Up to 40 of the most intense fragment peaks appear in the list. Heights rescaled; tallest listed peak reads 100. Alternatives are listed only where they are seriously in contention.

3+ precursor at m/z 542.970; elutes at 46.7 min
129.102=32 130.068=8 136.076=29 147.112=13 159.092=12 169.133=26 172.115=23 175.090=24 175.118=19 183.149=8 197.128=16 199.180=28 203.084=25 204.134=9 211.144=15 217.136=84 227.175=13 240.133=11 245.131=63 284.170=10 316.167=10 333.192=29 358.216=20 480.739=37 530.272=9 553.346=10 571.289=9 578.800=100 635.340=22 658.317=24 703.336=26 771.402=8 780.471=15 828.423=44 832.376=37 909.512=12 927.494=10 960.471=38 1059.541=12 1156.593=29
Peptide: MLIIPVKEGENIDR (almost certain)
Mods: none | Formula: C71H123N19O22S | Calculated monoisotopic mass: 1625.8811 Da | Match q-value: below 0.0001 | Stretches of unproven order: M1-L2, G9-D13
Matched peaks:
* 169.133 = internal PV-CO
* 175.118 = y_1
* 183.149 = internal IP-CO
* 197.128 = internal PV
* 199.180 = internal LI-CO
* 211.144 = internal IP
* 217.136 = a_2
* 227.175 = internal LI
* 245.131 = b_2
* 358.216 = b_3
* 480.739 = y_8 2+
* 530.272 = y_9 2+
* 578.800 = y_10 2+
* 635.340 = y_11 2+
* 703.336 = y_6
* 832.376 = y_7
* 960.471 = y_8
* 1059.541 = y_9
* 1156.593 = y_10
Apparently also in the isolation window: GTVGLSFGYGK (2+, m/z 543.28): y_1 147.112, y_2 204.134, y_5 571.289, y_6 658.317, y_7 771.402, y_8 828.423, y_9 927.494

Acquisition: The sample is from Maribacter sp. MAR_2009_72. Peptides were generated by digestion with trypsin. MS/MS on Q Exactive HF, fragmentation by HCD.